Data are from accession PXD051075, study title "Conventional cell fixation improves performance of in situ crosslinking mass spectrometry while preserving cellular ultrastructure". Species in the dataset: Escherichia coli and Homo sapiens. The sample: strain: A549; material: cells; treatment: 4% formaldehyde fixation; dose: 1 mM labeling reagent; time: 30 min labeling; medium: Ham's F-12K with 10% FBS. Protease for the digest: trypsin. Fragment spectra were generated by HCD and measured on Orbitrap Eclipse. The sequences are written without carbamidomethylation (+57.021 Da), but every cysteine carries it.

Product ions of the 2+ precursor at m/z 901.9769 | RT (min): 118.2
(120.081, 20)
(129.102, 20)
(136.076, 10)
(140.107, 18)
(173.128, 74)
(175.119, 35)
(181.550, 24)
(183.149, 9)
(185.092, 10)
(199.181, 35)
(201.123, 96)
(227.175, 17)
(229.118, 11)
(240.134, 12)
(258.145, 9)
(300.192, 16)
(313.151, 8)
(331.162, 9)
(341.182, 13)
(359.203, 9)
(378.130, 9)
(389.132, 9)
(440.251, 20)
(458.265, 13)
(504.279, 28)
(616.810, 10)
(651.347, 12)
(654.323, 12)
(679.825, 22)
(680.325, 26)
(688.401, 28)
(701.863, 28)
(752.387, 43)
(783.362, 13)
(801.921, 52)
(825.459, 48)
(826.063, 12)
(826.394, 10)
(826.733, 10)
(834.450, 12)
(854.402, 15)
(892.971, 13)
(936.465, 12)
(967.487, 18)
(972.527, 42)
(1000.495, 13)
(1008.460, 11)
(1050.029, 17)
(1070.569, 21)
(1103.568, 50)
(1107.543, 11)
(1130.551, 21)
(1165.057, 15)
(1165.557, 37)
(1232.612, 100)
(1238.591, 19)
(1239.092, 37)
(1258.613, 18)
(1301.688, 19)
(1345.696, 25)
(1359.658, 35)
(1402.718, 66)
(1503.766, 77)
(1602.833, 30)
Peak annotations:
ion	m/z
immonium F	120.081
a2	173.128
y1	175.119
b2	201.123
VTG-H2O internal	240.134
VTG internal	258.145
b3	300.192
b5-H2O	440.251
b5	458.265
y4	504.279
y9^2+	616.810
y5	688.401
y11^2+	701.863
y12^2+	752.387
y13^2+	801.921
y6	825.459
precursor-H2O^2+	892.971
y7	972.527
y8	1103.568
y9	1232.612
y10	1345.696
y11	1402.718
y12	1503.766
y13	1602.833
Peptide call: TVVTGIEMFHK[Propionyl]SLER (0.90)
Formula: C80H131N21O24S; Theoretical neutral mass: 1801.9397 Da; Backbone bonds with an ion: 11 of 14; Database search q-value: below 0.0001; Species: Homo sapiens; Measured neutral mass: 1801.939 Da; Residues whose order the peaks leave open: T1-V2, S12-E14